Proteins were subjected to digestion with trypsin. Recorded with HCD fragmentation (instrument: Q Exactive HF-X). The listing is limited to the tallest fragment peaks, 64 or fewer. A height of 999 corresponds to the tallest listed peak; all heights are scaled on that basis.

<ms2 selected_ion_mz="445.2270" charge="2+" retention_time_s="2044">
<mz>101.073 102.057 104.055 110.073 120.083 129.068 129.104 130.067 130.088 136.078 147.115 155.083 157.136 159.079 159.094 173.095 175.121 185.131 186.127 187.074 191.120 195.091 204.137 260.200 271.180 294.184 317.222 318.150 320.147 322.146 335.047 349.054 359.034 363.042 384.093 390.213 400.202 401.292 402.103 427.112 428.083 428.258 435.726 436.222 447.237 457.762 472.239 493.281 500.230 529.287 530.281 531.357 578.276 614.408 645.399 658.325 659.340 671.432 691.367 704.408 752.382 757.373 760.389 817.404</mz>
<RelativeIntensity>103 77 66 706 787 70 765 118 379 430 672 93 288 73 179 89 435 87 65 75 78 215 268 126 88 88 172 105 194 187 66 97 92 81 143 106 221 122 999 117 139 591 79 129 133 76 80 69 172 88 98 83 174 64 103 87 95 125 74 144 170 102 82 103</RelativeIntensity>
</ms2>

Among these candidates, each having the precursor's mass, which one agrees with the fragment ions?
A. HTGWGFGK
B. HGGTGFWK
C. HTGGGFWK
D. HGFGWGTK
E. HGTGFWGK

E. b and y ions that find a matching peak: 3 for A, 3 for B, 2 for C, 3 for D and 6 for E.

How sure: very high, 99%
Fragment assignments: 147.115 (y1); 204.137 (y2); 390.213 (y3); 752.382 (y7); 195.091 (b2); 500.230 (b5); 129.104 (y1-H2O); 130.088 (y1-NH3); 186.127 (y2-H2O); 472.239 (a5); 436.222 (precursor-H2O²⁺); 110.073 (immonium H); 120.083 (immonium F); 159.094 (immonium W)